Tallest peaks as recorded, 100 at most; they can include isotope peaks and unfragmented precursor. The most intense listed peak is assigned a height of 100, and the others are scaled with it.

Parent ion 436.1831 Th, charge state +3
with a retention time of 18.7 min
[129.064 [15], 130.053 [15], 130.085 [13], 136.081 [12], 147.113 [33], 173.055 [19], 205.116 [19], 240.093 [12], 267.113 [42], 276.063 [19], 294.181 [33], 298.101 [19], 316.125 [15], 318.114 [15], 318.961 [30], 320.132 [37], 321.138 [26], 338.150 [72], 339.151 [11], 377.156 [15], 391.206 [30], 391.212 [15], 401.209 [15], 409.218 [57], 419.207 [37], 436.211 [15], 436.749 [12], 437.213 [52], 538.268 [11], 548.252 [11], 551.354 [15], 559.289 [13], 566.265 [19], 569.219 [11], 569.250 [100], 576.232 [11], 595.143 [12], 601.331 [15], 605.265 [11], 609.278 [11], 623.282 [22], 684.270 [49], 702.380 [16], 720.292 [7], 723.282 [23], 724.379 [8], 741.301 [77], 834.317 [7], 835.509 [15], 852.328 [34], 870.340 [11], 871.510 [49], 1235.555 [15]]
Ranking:
  EHAVEGDC(+57.02)DFK (very high, 99%)
Molecular formula: C54H79N15O21S | Precursor mass error: -1.6 ppm | Explained intensity: 58% | Bonds covered: 9 of 10 | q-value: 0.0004 | From protein: Alpha-2-HS-glycoprotein (E1U7Q6) | Location: 107-117 | Neutral mass: 1305.527 Da | Order not shown by the fragments: E1-H2
Fragment assignments:
- y1, 147.113
- y2, 294.181
- y3, 409.218
- y4, 569.250
- y5, 684.270
- y6, 741.301
- y7, 870.340
- b2, 267.113
- b3, 338.150
- b5, 566.265
- b6, 623.282
- y1-NH3, 130.085
- y3-H2O, 391.206
- y6-H2O, 723.282
- y7-H2O, 852.328
- b3-H2O, 320.132
- b4-H2O, 419.207
- b5-H2O, 548.252
- b6-H2O, 605.265
- b7-H2O, 720.292
- a5, 538.268
- b3+i, 339.151

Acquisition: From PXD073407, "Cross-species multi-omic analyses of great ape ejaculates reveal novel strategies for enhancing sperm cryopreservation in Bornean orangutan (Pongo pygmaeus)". Organisms in this study: Pan troglodytes and Pongo pygmaeus. The sample: material: seminal plasma. The peptides come from proteins digested with trypsin. The data come from Orbitrap Fusion.